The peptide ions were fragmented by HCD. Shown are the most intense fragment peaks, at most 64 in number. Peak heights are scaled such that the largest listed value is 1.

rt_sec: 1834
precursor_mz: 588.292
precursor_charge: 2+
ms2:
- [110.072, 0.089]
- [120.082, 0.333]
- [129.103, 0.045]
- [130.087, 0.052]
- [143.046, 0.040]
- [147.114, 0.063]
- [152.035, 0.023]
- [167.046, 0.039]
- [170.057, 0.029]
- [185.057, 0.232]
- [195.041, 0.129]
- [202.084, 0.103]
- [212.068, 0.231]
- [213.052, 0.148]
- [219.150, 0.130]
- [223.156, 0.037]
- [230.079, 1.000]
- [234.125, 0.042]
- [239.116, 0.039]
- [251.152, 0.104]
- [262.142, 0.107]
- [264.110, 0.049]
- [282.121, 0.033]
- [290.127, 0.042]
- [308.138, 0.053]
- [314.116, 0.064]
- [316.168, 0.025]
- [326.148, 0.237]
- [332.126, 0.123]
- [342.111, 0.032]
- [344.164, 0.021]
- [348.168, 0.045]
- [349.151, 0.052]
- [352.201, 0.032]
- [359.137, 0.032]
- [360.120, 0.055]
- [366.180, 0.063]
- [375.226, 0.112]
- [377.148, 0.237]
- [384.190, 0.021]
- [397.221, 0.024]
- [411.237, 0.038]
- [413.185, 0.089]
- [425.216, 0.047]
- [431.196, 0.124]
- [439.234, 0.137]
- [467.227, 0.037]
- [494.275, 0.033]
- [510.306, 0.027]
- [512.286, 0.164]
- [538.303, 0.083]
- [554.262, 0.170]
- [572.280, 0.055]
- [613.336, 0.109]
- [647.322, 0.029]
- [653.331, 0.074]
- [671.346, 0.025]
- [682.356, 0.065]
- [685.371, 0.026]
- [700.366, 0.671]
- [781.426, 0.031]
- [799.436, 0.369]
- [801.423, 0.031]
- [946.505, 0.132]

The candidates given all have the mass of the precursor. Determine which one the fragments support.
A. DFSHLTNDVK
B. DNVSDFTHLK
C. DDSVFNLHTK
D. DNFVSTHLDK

Best fit: D
Compare the matched b and y ions: 1 for A, 3 for B, 1 for C and 10 for D.

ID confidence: 0.99
What each peak is: y1 +K at 147.11, y2 +D at 262.14, y3 +L at 375.23, y4 +H at 512.29, y5 +T at 613.34, y6 +S at 700.37, y7 +V at 799.44, y8 +F at 946.51, b2 +DN at 230.08, b3 +F at 377.15, y1-H2O at 129.10, y1-NH3 at 130.09, y4-H2O at 494.28, y6-H2O at 682.36, y7-H2O at 781.43, b2-H2O at 212.07, b2-NH3 at 213.05, b3-H2O at 359.14, b3-NH3 at 360.12, a2 at 202.08, a3 at 349.15, internal HL-CO at 223.16, internal TH at 239.12, internal HL at 251.15, internal STH-H2O at 308.14, internal STH at 326.15, internal THL at 352.20, internal HLD at 366.18, internal VSTH at 425.22, internal STHL at 439.23, internal THLD at 467.23, imm(H) at 110.07, imm(F) at 120.08